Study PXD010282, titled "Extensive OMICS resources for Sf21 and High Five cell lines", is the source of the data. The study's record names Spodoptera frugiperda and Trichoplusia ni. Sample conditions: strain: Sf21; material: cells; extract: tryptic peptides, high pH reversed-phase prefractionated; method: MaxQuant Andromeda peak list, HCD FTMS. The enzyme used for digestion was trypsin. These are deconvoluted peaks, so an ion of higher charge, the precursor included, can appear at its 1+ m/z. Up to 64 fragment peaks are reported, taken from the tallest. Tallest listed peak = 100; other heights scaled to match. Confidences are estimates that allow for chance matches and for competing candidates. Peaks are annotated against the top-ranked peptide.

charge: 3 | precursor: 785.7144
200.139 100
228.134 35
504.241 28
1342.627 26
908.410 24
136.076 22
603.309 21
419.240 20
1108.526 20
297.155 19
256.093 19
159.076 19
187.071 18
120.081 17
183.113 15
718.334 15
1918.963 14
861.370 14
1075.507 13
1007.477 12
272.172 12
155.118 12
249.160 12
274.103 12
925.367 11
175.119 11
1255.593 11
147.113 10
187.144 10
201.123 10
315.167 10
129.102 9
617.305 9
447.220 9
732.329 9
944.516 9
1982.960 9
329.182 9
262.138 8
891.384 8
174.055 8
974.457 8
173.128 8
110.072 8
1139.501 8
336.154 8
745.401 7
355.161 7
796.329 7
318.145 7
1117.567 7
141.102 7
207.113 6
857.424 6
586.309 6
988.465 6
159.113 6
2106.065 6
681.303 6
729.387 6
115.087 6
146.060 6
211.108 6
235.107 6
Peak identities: [(175.119, "y1"), (272.172, "y2"), (419.240, "y3"), (681.303, "y5"), (796.329, "y6"), (925.367, "y7"), (1139.501, "y9"), (1982.960, "y16"), (187.071, "b2"), (274.103, "b3"), (729.387, "b7"), (1117.567, "b10"), (617.305, "y5-CH4SO"), (732.329, "y6-CH4SO"), (861.370, "y7-CH4SO"), (974.457, "y8-CH4SO"), (1075.507, "y9-CH4SO"), (1918.963, "y16-CH4SO"), (256.093, "b3-H2O"), (355.161, "b4-H2O"), (159.076, "a2"), (120.081, "imm(F)")]
Top hit: DASVTVRPTW(kyn)VTIEDM(ox)DFPR, high
Modified residues: oxidation to kynurenine on W10 and oxidation on M16
Molecular formula: C102H159N27O35S
Calculated mass: 2354.1213 Da
Mass error: +0.0 ppm
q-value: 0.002
Measured neutral mass: 2354.121 Da
Stretches of unproven order: D1-A2, T5-R7, P8-W10, T12-I13, M16-D17